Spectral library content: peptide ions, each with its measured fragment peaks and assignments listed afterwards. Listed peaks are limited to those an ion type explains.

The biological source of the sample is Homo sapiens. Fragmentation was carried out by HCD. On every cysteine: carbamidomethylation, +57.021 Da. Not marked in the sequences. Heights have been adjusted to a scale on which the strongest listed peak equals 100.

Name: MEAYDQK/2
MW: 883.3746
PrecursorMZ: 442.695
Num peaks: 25
101.072 10 immonium Q
102.056 20 immonium E
104.053 100 immonium M
129.102 42 y1-H2O+
130.086 8 y1-NH3+
136.076 28 immonium Y
147.113 18 y1+
173.093 11 EA-CO internal
201.087 17 EA internal
207.112 10 AY-CO internal
233.095 92 a2+
235.110 10 AY internal
244.092 8 DQ internal
257.161 27 y2-H2O+
258.144 49 y2-NH3+
261.090 53 b2+
275.172 49 y2+
279.097 8 YD internal
332.127 14 b3+
350.132 10 AYD internal
390.198 26 y3+
553.261 30 y4+
624.299 99 y5+
735.333 16 y6-H2O+
753.340 65 y6+
Reliability: almost certain

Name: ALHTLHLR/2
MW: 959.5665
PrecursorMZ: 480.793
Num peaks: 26
110.072 81 immonium H
157.134 25 a2+
175.120 32 y1+
185.129 6 b2+
187.145 15 TL-CO internal
215.140 6 TL internal
223.156 6 LH-CO internal
239.114 12 HT internal
251.151 17 LH internal
288.204 11 y2+
304.178 15 b3-H2O+
322.188 26 b3+
379.726 81 y6-H2O++
388.731 77 y6++
408.235 5 y3-NH3+
423.235 8 b4+
425.262 21 y3+
436.270 8 y7-H2O++
445.274 9 y7++
471.788 20 precursor-H2O++
538.349 37 y4+
621.385 5 y5-H2O+
622.374 7 y5-NH3+
639.396 100 y5+
758.443 9 y6-H2O+
776.455 37 y6+
Reliability: almost certain

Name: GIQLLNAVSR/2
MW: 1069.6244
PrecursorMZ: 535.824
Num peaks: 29
143.119 36 a2+
158.094 2 y1-NH3+
171.114 18 b2+
175.121 7 y1+
214.158 7 IQ-CO internal
228.136 2 LN internal
242.152 7 IQ internal
245.126 1 y2-NH3+
262.153 17 y2+
271.179 1 a3+
281.164 1 b3-H2O+
299.174 54 b3+
330.198 1 y6++
361.222 14 y3+
384.266 2 a4+
395.232 2 b4-NH3+
398.242 1 LNAV internal
412.258 13 b4+
432.260 22 y4+
441.765 33 y8-H2O++
526.822 2 precursor-H2O++
529.280 7 y5-NH3+
546.304 82 y5+
642.364 3 y6-NH3+
659.389 100 y6+
772.473 96 y7+
882.530 4 y8-H2O+
883.509 22 y8-NH3+
900.534 47 y8+
Reliability: almost certain